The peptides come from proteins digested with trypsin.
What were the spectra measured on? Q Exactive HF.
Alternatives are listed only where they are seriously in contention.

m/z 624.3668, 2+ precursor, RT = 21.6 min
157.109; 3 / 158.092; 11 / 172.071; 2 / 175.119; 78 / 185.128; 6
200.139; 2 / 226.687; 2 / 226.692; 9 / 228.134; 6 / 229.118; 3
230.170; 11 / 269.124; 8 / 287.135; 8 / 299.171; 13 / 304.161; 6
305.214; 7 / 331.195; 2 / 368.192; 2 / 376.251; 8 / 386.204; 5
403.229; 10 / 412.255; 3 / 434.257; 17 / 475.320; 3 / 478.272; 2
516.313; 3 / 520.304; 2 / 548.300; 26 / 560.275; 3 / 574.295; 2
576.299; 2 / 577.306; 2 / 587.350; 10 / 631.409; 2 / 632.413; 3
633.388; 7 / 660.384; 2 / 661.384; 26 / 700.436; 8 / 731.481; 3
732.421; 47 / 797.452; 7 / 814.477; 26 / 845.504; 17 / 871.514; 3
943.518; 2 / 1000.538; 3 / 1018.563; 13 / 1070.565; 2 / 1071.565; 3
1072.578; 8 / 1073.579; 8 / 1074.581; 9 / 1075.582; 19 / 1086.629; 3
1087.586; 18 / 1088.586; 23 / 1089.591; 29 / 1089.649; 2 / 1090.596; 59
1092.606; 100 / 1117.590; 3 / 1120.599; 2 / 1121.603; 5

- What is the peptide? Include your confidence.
  [+304.2071]-ENIAIVER (almost certain, 99%)

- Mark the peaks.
  157.11 = y1-H2O, 158.09 = y1-NH3, 175.12 = y1, 185.13 = internal IA, 200.14 = internal NI-CO, 228.13 = internal NI, 229.12 = internal VE, 287.14 = y2-NH3, 299.17 = internal NIA, 304.16 = y2, 305.21 = tag ion, 386.20 = y3-NH3, 403.23 = y3, 412.26 = internal NIAI, 434.26 = b1, 516.31 = y4, 520.30 = a2, 548.30 = b2, 587.35 = y5, 633.39 = a3, 661.38 = b3, 700.44 = y6, 732.42 = b4, 797.45 = y7-NH3, 814.48 = y7, 845.50 = b5

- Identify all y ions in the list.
  y1, y2, y3, y4, y5, y6 and y7.

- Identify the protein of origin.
  Myosin-6 (Myh6, Q02566), residues 1671 to 1678; it is shared, with other genes numbering 2.

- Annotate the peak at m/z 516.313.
  m/z 516.313 is labelled y4, which refers to the last 4 residues (IVER), charge 1+.

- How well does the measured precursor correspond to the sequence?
  Error -1.2 ppm vs. calculated m/z 624.3676.